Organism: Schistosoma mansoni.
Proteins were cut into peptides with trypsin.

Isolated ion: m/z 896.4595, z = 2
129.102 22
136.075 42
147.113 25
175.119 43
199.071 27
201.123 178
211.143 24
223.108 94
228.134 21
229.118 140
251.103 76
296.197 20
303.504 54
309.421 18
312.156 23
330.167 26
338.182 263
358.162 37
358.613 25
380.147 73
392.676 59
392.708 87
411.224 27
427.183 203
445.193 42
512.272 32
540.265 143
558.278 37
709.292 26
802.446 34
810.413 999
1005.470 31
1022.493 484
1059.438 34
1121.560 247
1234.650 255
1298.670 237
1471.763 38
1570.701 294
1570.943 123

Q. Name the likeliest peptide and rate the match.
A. {"DLESIIVPDPIFDYR": "99%"}

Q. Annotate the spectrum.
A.
m/z 136.075: immonium Y
m/z 175.119: y1
m/z 201.123: a2
m/z 211.143: PI internal
m/z 229.118: b2
m/z 312.156: VPD internal
m/z 330.167: a3
m/z 338.182: y2
m/z 358.162: b3
m/z 427.183: b4-H2O
m/z 445.193: b4
m/z 540.265: b5-H2O
m/z 558.278: b5
m/z 810.413: y6
m/z 1005.470: y8-NH3
m/z 1022.493: y8
m/z 1121.560: y9
m/z 1234.650: y10

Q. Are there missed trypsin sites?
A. The peptide contains none.

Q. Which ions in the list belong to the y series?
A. y1, y2, y6, y8, y9 and y10.